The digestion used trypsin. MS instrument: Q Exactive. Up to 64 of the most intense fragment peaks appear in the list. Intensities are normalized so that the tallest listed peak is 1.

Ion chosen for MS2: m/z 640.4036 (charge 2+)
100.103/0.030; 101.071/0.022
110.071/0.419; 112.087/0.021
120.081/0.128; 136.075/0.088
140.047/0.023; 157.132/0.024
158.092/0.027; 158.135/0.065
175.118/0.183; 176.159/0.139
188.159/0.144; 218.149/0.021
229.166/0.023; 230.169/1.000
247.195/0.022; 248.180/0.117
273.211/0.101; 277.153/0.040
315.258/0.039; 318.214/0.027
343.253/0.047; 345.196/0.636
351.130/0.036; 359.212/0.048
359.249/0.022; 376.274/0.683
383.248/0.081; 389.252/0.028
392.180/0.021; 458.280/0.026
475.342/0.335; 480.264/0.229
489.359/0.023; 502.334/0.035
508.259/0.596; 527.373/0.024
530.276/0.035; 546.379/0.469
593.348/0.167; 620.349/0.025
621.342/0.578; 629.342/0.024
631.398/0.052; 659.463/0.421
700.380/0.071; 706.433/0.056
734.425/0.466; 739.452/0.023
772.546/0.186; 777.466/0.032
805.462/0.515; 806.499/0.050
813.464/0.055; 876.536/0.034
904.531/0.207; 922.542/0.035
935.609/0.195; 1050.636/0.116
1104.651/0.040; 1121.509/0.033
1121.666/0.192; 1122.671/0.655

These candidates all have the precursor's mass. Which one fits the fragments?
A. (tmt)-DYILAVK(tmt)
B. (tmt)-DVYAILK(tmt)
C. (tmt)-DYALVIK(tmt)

Answer: A
b and y ions that find a matching peak: 12 for A, 5 for B and 7 for C.

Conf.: 99%
Identified fragments:
  230.169 tag ion
  376.274 y(1)
  345.196 b(1)
  508.259 b(2)
  621.342 b(3)
  805.462 b(5)
  546.379 y(3)
  734.425 b(4)
  659.463 y(4)
  475.342 y(2)
  480.264 a(2)
  904.531 b(6)
  935.609 y(6)
  772.546 y(5)
  593.348 a(3)
  136.075 imm(Y)
  706.433 a(4)
  631.398 precursor-H2O++
  277.153 internal YI
  876.536 a(6)
  777.466 a(5)
  359.249 y(1)-NH3